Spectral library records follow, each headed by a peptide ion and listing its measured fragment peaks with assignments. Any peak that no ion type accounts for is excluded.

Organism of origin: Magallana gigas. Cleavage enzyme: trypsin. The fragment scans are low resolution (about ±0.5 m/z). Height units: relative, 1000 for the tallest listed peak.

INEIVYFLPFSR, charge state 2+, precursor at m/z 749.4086
357.3 ... 157 <b3>
453.3 ... 41 <b4-NH3>
456.3 ... 111 <y7-H2O++>
470.3 ... 117 <b4>
506.3 ... 1000 <y4>
507.3 ... 59 <y4 M+1>
541.3 ... 45 <a5>
552.4 ... 46 <b5-NH3>
569.3 ... 176 <b5>
619.4 ... 458 <y5>
714.5 ... 50 <b6-H2O>
715.5 ... 61 <b6-NH3>
732.3 ... 297 <b6>
733.3 ... 52 <b6 M+1>
740.6 ... 503 <prec-H2O++>
766.5 ... 487 <y6>
767.4 ... 82 <y6 M+1>
862.5 ... 139 <b7-NH3>
879.5 ... 273 <b7>
880.5 ... 51 <b7 M+1>
929.5 ... 826 <y7>
930.6 ... 182 <y7 M+1>
975.5 ... 215 <b8-NH3>
976.5 ... 54 <b8-NH3 M+1>
992.5 ... 541 <b8>
993.5 ... 124 <b8 M+1>
1028.6 ... 497 <y8>
1029.5 ... 94 <y8 M+1>
1141.7 ... 89 <y9>
1270.8 ... 66 <y10>
Assignment confidence: 99%